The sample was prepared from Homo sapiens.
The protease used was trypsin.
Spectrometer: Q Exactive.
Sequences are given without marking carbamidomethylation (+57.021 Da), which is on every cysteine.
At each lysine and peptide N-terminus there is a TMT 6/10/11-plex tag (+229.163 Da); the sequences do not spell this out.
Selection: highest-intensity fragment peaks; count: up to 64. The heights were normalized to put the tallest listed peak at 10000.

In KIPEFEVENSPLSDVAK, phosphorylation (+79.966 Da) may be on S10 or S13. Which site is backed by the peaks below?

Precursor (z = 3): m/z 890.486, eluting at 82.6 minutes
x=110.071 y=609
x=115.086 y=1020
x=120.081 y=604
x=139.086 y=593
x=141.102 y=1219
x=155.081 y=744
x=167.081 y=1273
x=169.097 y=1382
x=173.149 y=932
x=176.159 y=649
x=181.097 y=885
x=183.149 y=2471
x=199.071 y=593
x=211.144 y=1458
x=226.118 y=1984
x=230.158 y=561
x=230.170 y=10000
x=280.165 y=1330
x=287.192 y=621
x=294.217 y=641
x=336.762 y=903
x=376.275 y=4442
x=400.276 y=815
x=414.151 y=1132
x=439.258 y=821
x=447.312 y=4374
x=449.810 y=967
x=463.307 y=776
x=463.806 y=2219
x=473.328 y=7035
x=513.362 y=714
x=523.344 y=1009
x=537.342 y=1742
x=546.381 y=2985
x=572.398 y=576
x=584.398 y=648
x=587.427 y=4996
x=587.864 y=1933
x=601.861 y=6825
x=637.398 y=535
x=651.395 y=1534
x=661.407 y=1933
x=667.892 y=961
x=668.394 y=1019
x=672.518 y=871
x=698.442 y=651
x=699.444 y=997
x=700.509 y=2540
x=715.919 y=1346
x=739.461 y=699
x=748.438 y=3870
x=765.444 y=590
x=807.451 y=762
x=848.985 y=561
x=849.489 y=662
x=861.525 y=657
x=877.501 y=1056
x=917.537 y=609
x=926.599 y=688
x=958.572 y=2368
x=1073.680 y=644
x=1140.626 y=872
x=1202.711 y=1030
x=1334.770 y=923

The ions y5 at 748.438, y6 at 861.525 and y7 at 958.572 fit S10 and not S13. The modification is placed on S10, which gives KIPEFEVENS(ph)PLSDVAK.

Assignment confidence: very high, 99%
Annotation: 230.170 [cleaved tag]; 601.861 [b6 2+]; 587.427 [b1]; 376.275 [y1]; 447.312 [y2]; 748.438 [y5]; 546.381 [y3]; 700.509 [b2]; 183.149 [internal IP-CO]; 958.572 [y7]; 463.806 [b4 2+]; 661.407 [y4]; 537.342 [b5 2+]; 651.395 [b7 2+]; 211.144 [internal IP]; 715.919 [b8 2+]; 1202.711 [b6]; 672.518 [a2]; 807.451 [b10-H3PO4 2+]; 926.599 [b4]; 861.525 [y6]; 1073.680 [b5]; 294.217 [b1 2+]; 120.081 [F immonium]